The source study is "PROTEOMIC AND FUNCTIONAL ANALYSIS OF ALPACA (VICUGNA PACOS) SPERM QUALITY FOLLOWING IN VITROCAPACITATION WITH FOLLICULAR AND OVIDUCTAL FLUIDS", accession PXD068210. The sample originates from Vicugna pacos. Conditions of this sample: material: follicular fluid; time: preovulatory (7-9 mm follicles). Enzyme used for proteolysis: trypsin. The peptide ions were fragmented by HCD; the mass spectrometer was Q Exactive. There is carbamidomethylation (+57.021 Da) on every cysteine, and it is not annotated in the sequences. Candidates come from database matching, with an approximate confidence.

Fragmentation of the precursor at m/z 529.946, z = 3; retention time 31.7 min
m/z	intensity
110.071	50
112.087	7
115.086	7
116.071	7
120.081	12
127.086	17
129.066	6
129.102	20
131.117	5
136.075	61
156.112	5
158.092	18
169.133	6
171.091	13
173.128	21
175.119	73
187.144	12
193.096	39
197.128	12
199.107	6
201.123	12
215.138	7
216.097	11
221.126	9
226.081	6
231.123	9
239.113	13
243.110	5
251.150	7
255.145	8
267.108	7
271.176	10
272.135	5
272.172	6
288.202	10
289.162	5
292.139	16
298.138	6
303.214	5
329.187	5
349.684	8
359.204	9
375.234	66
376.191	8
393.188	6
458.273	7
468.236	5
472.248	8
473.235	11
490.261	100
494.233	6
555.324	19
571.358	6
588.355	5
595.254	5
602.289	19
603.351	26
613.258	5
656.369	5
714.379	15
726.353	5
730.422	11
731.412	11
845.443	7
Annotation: Imm-H (110.07) | Imm-R-NH3 (112.09) | Imm-Y (136.08) | y1-NH3 (158.09) | internal SI-CO (173.13) | y1 (175.12) | internal TL-CO (187.14) | a2 (193.10) | internal TL-H2O (197.13) | internal SI (201.12) | internal TL (215.14) | internal HT (239.11) | internal NQ (243.11) | y2-NH3 (271.18) | y2 (288.20) | y3 (375.23) | y4-H2O (472.25) | y4-NH3 (473.24) | y4 (490.26) | y6-NH3 (714.38) | b6-NH3 (726.35) | y7 (845.44)
Best hit: GYK[Carbamyl]HTLNQIDSIR
Confidence: 0.80
Next best: none of these [0.20]
Neutral mass: 1586.816 Da